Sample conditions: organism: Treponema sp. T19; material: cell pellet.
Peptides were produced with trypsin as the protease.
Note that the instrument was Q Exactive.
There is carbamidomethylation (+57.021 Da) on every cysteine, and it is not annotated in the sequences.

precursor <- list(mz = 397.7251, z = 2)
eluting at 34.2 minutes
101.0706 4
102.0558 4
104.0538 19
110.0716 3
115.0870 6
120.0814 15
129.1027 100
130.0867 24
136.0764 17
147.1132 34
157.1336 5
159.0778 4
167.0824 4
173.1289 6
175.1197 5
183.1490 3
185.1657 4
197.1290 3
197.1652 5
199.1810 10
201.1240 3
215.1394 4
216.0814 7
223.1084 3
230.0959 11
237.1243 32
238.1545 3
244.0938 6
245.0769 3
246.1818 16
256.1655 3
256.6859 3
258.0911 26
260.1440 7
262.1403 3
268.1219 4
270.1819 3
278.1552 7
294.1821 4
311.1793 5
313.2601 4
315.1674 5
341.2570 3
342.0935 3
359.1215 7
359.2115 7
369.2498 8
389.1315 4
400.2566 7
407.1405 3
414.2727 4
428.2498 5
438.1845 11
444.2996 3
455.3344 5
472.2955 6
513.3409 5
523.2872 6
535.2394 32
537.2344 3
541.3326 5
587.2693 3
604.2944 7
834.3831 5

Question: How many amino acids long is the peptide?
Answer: It contains 8 residues.

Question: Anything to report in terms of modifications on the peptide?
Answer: No, there is none to report.

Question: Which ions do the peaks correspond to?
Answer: y1 = 147.1132 | y2 = 294.1821 | y5 = 523.2872 | b2 = 159.0778 | y1-H2O = 129.1027 | y1-NH3 = 130.0867 | Imm-F = 120.0814

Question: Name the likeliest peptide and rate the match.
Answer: ASLSAAFK
Chance of being right: 98%